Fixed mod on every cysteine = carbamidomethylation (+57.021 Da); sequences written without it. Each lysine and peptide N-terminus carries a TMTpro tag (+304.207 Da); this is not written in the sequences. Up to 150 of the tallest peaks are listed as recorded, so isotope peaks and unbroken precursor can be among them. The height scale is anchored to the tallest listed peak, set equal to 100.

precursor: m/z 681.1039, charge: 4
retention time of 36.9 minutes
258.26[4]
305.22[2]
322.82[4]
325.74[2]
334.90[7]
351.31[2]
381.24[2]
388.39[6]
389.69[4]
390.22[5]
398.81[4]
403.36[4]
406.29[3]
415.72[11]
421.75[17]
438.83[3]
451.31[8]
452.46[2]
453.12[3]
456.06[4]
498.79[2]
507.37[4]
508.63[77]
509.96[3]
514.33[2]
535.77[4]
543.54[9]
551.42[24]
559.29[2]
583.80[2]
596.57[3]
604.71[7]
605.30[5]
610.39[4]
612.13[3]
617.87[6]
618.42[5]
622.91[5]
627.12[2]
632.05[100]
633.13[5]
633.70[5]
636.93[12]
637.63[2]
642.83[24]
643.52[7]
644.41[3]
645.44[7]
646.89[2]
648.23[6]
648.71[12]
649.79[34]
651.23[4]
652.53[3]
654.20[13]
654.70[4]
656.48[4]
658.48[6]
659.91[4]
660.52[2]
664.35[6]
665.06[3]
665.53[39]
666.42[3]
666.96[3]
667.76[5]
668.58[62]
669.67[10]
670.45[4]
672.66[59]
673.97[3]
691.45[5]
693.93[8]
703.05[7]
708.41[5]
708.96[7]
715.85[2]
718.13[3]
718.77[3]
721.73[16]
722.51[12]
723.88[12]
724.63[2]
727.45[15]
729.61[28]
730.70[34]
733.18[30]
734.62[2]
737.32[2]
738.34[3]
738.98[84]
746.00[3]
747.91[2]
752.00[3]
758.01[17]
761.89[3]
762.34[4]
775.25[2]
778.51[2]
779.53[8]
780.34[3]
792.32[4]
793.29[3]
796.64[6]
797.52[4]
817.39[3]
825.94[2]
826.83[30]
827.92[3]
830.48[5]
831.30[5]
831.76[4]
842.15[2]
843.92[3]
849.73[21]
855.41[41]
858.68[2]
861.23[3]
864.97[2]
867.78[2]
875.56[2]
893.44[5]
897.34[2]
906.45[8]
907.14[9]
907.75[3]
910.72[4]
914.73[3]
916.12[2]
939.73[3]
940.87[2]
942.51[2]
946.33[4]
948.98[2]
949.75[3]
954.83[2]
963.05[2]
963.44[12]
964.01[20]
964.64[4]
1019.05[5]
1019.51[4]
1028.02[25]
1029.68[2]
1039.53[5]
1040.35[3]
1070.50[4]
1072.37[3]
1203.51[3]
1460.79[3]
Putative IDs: {"THTGEKPYECNQCGK": "near certain, 99%"}
Modifications: only the fixed ones
Monoisotopic mass: 2720.3832 Da
Share of listed intensity explained: 40%
Cleavages seen: 9 of 14
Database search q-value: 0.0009
Precursor neutral mass: 2720.386 Da
Fragment assignments:
mz,ion
406.29,b1
415.72,b5++
451.31,y1
452.46,y1 13C
508.63,b8+++ or y2
543.54,b2
551.42,b9+++
632.05,b6++
642.83,b11+++
668.58,y3
669.67,y3 13C
727.45,y13+++
730.70,y9++
738.98,b13+++
758.01,b14+++
779.53,y4-NH3
780.34,y4-NH3 13C
826.83,b9++
830.48,b5
963.44,b11++
1070.50,y6

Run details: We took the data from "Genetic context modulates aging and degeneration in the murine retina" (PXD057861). Species sampled: Mus musculus. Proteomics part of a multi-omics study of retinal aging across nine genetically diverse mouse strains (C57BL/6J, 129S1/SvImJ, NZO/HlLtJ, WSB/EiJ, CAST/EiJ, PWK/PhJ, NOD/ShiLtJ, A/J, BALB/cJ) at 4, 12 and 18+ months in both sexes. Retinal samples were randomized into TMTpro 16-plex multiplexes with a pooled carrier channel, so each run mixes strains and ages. The sample: material: retina; mixed conditions: nine mouse strains at 4, 12 and 18 months, both sexes, plus pooled carrier channel. Protease for the digest: trypsin. Setup: Orbitrap Eclipse, CID. The fragment scans are low resolution (about ±0.5 m/z).